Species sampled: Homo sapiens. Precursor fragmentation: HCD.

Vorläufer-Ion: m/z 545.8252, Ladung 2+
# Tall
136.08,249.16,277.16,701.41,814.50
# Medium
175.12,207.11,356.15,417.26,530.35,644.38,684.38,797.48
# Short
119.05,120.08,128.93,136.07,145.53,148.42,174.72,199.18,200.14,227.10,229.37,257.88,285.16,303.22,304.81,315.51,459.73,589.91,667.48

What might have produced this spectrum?
YLLGNINKR - 0.99

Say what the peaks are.
249.16 is a2; 814.50 is y7; 136.08 is immonium Y; 701.41 is y6; 277.16 is b2; 175.12 is y1; 797.48 is y7-17; 530.35 is y4; 644.38 is y5; 684.38 is y6-17; 417.26 is y3; 303.22 is y2; 285.16 is LGN internal

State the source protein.
HBS1-like protein (HBS1L, Q9Y450), residues 282 to 290.

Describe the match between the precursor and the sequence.
By calculation the m/z is 545.8220, which means an error of +5.8 ppm.

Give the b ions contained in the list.
b2.